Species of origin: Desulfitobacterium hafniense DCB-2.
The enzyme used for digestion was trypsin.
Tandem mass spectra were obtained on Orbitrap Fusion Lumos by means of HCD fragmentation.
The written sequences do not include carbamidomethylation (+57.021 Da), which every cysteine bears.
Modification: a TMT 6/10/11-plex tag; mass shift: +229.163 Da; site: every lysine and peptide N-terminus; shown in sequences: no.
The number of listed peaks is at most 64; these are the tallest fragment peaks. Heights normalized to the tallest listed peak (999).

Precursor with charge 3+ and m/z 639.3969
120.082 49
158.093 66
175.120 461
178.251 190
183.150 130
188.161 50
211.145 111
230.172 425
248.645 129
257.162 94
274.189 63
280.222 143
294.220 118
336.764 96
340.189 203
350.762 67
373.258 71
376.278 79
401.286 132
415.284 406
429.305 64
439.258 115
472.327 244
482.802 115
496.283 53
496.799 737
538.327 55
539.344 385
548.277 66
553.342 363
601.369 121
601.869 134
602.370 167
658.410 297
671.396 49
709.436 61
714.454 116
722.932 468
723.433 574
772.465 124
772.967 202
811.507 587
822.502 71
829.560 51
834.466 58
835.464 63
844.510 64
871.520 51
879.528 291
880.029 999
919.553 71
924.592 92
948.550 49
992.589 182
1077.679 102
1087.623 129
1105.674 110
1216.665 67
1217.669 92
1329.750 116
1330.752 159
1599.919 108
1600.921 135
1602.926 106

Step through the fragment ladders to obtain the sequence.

The 3+ precursor at m/z 639.3969 corresponds to a neutral mass of 1915.169 Da.

From the C-terminus, the y series, with water plus one proton (19.018) as its origin:
y1 175.120: +156.102 = R
y2 274.189: +99.069 = V
y3 373.258: +99.069 = V
y4 472.327: +99.069 = V
y5 601.369: +129.042 = E
y6 714.454: +113.085 = L/I
y7 811.507: +97.053 = P
y8 924.592: +113.085 = L/I
y9 1087.623: +163.031 = M(+31.99)
y10 1216.665: +129.042 = E
y11 1329.750: +113.085 = L/I
Last y -> MH+ (whole peptide): 586.43 = K(+229.16) with the terminal +229.16

b-ion series, N-terminus onward, starting at 1.007 (a proton):
b ion 829.560: +828.553 = a gap, not read here
b ion 992.589: +163.029 = M(+31.99)
b ion 1105.674: +113.085 = L/I

The spectrum is assigned to KLEM(diox)IPLEVVVR, calculated mass 1915.158 Da. The steps do not tell L from I, so the letters chosen there are not shown by the ladders.

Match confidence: 0.90
Annotation: 158.093 y1-NH3; 175.120 y1; 183.150 int(IP-CO); 211.145 int(IP); 230.172 cleaved tag; 257.162 y2-NH3; 274.189 y2; 294.220 b1^2; 340.189 int(PLE); 350.762 b2^2; 373.258 y3; 415.284 b3^2; 439.258 int(PLEV); 472.327 y4; 496.799 b4^2; 538.327 int(PLEVV); 553.342 b5^2; 601.369 y5; 601.869 b6^2; 602.370 b6^2 isotope; 658.410 b7^2; 714.454 y6; 722.932 b8^2; 723.433 b8^2 isotope; 772.465 b9^2; 772.967 b9^2 isotope; 811.507 y7; 829.560 b3; 924.592 y8; 992.589 b4; 1077.679 a5; 1087.623 y9; 1105.674 b5; 1216.665 y10; 1217.669 y10 isotope; 1329.750 y11; 1330.752 y11 isotope